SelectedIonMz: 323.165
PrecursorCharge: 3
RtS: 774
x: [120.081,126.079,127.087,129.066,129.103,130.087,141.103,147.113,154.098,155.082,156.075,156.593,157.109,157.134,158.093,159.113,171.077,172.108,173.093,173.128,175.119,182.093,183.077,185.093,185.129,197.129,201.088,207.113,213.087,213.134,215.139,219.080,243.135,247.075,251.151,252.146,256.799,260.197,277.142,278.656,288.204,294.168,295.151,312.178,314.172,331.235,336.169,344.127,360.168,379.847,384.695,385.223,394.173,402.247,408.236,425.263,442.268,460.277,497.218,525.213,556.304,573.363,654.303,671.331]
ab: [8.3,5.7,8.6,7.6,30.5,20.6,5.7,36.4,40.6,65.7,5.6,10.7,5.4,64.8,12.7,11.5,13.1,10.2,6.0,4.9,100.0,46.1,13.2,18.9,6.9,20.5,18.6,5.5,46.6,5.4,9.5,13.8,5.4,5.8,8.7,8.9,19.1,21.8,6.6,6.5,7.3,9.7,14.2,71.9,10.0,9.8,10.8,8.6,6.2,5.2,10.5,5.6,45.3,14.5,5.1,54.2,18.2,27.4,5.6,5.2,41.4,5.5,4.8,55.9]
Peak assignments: y1 +R at 175.119, y2 +H at 312.178, y2^2 at 156.593, y3 +L at 425.263, y3^2 at 213.134, y4 +M at 556.304, y4^2 at 278.656, y5 +D at 671.331, y5^2 at 336.169, y6^2 +P at 384.695, y6^3 at 256.799, y1-H2O at 157.109, y1-NH3 at 158.093, y2-H2O at 294.168, y2-NH3 at 295.151, y3-NH3 at 408.236, y5-NH3 at 654.303, b2-H2O at 182.093, b2-NH3 at 183.077, b4-H2O at 394.173, b5-H2O at 525.213, a2 at 172.108, int(PD-CO) at 185.093, int(PD) at 213.087, int(DM-CO) at 219.080, int(DM) at 247.075, int(LH) at 251.151, int(PDM) at 344.127, int(DMLH) at 497.218
Ranked matches:
#1 QAPDMLHR (99%)
Mods: none; Formula: C40H66N14O12S; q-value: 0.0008; Protein: Ras GTPase-activating protein-binding protein 1 (G3BP1, Q13283); Position in protein: 25-32; Measured neutral mass: 966.473 Da; Specificity: one end was not made by the enzyme; Stretches of unproven order: Q1-A2

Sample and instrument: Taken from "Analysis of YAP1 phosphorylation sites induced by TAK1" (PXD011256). The sample analysed here came from Homo sapiens. Sample details: strain: HEK293T; material: cells; genotype: Flag-YAP with HA-TAK1 overexpression; extract: anti-Flag immunoprecipitate (YAP). Proteins were proteolysed with trypsin. Instrument = LTQ Orbitrap Elite; fragmentation = HCD.